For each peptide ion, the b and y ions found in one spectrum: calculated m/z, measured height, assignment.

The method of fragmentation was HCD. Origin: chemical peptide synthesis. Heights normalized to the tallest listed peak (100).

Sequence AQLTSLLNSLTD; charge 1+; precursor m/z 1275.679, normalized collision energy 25
<peaks>
614.351 | 80 "b6"
662.336 | 42 "y6"
727.435 | 83 "b7"
841.478 | 50 "b8"
928.510 | 100 "b9"
1041.594 | 56 "b10"
1076.583 | 25 "y10"
1142.642 | 45 "b11"
</peaks>

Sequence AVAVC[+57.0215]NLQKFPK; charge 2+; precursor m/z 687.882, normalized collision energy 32
<peaks>
147.113 | 16 "y1"
171.113 | 85 "b2"
242.150 | 100 "b3"
244.166 | 89 "y2"
341.218 | 12 "b4"
391.234 | 27 "y3"
501.249 | 4 "b5"
517.776 | 28 "y8++"
519.329 | 14 "y4"
567.310 | 33 "y9++"
602.829 | 64 "y10++"
615.292 | 3 "b6"
647.388 | 16 "y5"
652.363 | 9 "y11++"
728.376 | 5 "b7"
760.472 | 11 "y6"
856.435 | 6 "b8"
874.515 | 25 "y7"
1034.545 | 78 "y8"
1131.598 | 20 "b10"
1133.614 | 26 "y9"
1204.651 | 36 "y10"
</peaks>

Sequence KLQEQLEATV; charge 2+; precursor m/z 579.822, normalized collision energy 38
<peaks>
118.086 | 46 "y1"
219.134 | 100 "y2"
242.186 | 9 "b2"
290.171 | 3 "y3"
314.177 | 17 "b5++"
370.245 | 26 "b3"
370.719 | 2 "b6++"
627.346 | 56 "b5"
740.430 | 53 "b6"
869.473 | 43 "b7"
940.510 | 19 "b8"
1041.557 | 2 "b9"
</peaks>

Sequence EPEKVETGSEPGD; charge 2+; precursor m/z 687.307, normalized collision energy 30
<peaks>
191.066 | 3 "y2"
288.119 | 100 "y3"
417.162 | 2 "y4"
504.194 | 1 "y5"
583.309 | 2 "b5"
622.786 | 1 "y12++"
712.351 | 2 "b6"
957.452 | 2 "b9"
1086.495 | 11 "b10"
</peaks>

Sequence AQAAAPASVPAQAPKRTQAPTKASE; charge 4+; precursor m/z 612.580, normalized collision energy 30
<peaks>
148.060 | 1 "y1"
200.103 | 59 "b2"
235.092 | 2 "y2"
271.140 | 34 "b3"
342.177 | 18 "b4"
413.214 | 11 "b5"
434.225 | 1 "y4"
560.972 | 19 "y16+++"
593.995 | 2 "y17+++"
623.006 | 3 "y18+++"
632.325 | 3 "y6"
646.685 | 3 "y19+++"
657.362 | 5 "y12++"
679.036 | 100 "y20+++"
680.373 | 5 "b15++"
692.881 | 3 "y13++"
702.715 | 17 "y21+++"
750.073 | 1 "y23+++"
756.910 | 2 "y14++"
767.421 | 2 "b24+++"
792.429 | 2 "y15++"
840.955 | 83 "y16++"
890.489 | 5 "y17++"
934.005 | 14 "y18++"
935.495 | 2 "b11"
969.524 | 7 "y19++"
1018.050 | 11 "y20++"
</peaks>

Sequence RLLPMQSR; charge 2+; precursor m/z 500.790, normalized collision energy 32
<peaks>
175.119 | 67 "y1"
240.668 | 5 "b4++"
262.151 | 5 "y2"
270.192 | 12 "b2"
309.655 | 10 "y5++"
366.197 | 3 "y6++"
383.277 | 91 "b3"
390.210 | 5 "y3"
611.370 | 49 "b5"
618.303 | 94 "y5"
731.387 | 59 "y6"
739.428 | 42 "b6"
826.460 | 28 "b7"
844.471 | 100 "y7"
</peaks>

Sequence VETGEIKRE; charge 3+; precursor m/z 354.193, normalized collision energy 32
<peaks>
148.060 | 2 "y1"
216.632 | 2 "y3++"
229.118 | 10 "b2"
273.174 | 19 "y4++"
304.162 | 29 "y2"
337.695 | 2 "y5++"
366.206 | 49 "y6++"
416.730 | 46 "y7++"
432.257 | 90 "y3"
481.251 | 5 "y8++"
545.341 | 96 "y4"
674.383 | 31 "y5"
731.405 | 100 "y6"
832.452 | 15 "y7"
</peaks>

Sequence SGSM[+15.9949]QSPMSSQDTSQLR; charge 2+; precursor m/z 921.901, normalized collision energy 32
<peaks>
145.061 | 2 "b2"
175.119 | 9 "y1"
232.093 | 7 "b3"
288.203 | 5 "y2"
379.128 | 9 "b4"
416.262 | 3 "y3"
503.294 | 7 "y4"
507.187 | 6 "b5"
594.219 | 9 "b6"
604.341 | 20 "y5"
625.296 | 5 "y11++"
719.368 | 8 "y6"
822.312 | 2 "b8"
847.427 | 8 "y7"
934.459 | 18 "y8"
1021.491 | 24 "y9"
1152.531 | 8 "y10"
1249.584 | 100 "y11"
1336.616 | 31 "y12"
1464.675 | 6 "y13"
</peaks>